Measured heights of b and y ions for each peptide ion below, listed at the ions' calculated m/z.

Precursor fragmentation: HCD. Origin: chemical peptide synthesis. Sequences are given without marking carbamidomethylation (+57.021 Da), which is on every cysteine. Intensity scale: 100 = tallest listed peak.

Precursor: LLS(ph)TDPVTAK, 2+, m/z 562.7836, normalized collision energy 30
147.113 15 y1
218.150 9 y2
227.175 47 b2
319.198 27 y3
394.174 10 b3
418.266 3 y4
506.242 19 y9^2
515.319 96 y5
610.248 8 b5
630.346 22 y6
731.393 31 y7
898.392 100 y8
1011.476 7 y9

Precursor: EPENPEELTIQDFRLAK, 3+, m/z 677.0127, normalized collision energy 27
147.113 3 y1
227.103 3 b2
356.145 3 b3
439.248 2 y7^2
495.790 2 y8^2
546.314 4 y9^2
602.856 5 y10^2
634.404 3 y5
667.377 7 y11^2
731.899 6 y12^2
749.430 3 y6
780.425 100 y13^2
837.446 11 y14^2
877.489 7 y7
901.968 6 y15^2
990.573 3 y8
1091.621 4 y9
1204.705 1 y10

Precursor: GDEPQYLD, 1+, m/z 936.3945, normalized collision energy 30
173.056 12 b2
247.129 5 y2
302.098 19 b3
399.151 9 b4
410.192 11 y3
527.210 33 b5
538.251 5 y4
635.304 100 y5
690.273 41 b6
803.357 18 b7

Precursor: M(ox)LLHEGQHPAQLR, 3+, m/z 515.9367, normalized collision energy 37
175.119 11 y1
261.127 10 b2
288.203 3 y2
292.679 28 y5^2
361.209 6 y6^2
374.211 8 b3
416.262 10 y3
453.749 4 y8^2
481.729 1 b8^2
487.299 22 y4
511.270 3 b4
518.270 9 y9^2
584.352 100 y5
586.800 29 y10^2
640.312 3 b5
643.342 10 y11^2
697.334 2 b6
699.884 1 y12^2
721.410 11 y6
825.392 9 b7
849.469 2 y7
906.490 13 y8
962.451 1 b8
1035.533 11 y9

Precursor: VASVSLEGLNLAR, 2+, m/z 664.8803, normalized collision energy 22
175.119 13 y1
246.156 9 y2
258.145 19 b3
359.240 5 y3
444.245 20 b5
473.283 25 y4
557.329 15 b6
586.367 11 y5
643.389 63 y6
686.372 16 b7
743.393 5 b8
772.431 71 y7
856.477 7 b9
885.515 100 y8
1071.616 22 y10
1083.604 5 b11

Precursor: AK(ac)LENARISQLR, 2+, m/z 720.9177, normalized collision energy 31
175.119 81 y1
242.150 100 b2
288.203 5 y2
355.234 29 b3
416.262 6 y3
422.262 6 y7^2
479.283 73 y8^2
484.277 6 b4
503.294 20 y4
600.346 6 y10^2
616.378 28 y5
669.357 5 b6
685.399 8 y11^2
825.458 20 b7
1025.574 8 b9
1153.632 22 b10
1266.716 39 b11

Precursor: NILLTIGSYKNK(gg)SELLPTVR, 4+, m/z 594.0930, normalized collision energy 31
175.119 6 y1
228.134 38 b2
236.648 18 y4^2
274.187 2 y2
293.190 2 y5^2
341.218 15 b3
375.235 4 y3
472.288 100 y4
555.350 2 b5
569.313 2 y14^3
585.372 16 y5
607.007 3 y15^3
634.695 3 b16^3
635.859 1 y10^2
640.690 7 y16^3
678.385 6 y17^3
698.456 14 y6
699.907 6 y11^2
716.079 5 y18^3
781.438 14 y12^2
824.954 13 y13^2
827.499 8 y7
838.454 3 b14^2
853.465 79 y14^2
910.007 30 y15^2
914.531 9 y8
951.538 4 b16^2
960.531 40 y16^2
1017.073 3 y17^2
1270.711 2 y10

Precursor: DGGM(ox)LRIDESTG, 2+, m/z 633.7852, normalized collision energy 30
173.056 13 b2
177.087 100 y2
230.077 22 b3
264.119 15 y3
377.113 30 b4
502.229 28 b9^2
545.745 16 b10^2
646.298 23 b6
759.382 29 b7
777.374 24 y7
874.409 45 b8
890.458 14 y8
1003.451 97 b9
1090.483 83 b10

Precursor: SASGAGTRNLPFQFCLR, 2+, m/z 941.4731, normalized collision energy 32
175.119 67 y1
915.464 33 b10
967.482 100 y7
1080.566 17 y8
1194.609 17 y9

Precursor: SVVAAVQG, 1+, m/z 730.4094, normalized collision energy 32
187.108 34 b2
204.098 31 y2
286.176 52 b3
303.166 15 y3
357.213 78 b4
428.250 100 b5
527.319 12 b6

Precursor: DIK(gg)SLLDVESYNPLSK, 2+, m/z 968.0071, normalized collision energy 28
147.113 5 y1
229.118 4 b2
234.145 18 y2
347.229 4 y3
444.282 62 y4
471.256 81 b3
558.325 26 y5
671.372 30 b5
721.388 15 y6
784.456 29 b6
808.420 43 y7
853.952 93 y14^2
899.483 21 b7
910.494 9 y15^2
937.463 62 y8
998.552 19 b8
1036.531 43 y9
1127.594 13 b9
1151.558 97 y10
1214.626 4 b10
1264.642 90 y11
1377.690 43 b11
1464.758 100 y13
1491.733 11 b12
1701.869 3 b14
1706.896 3 y14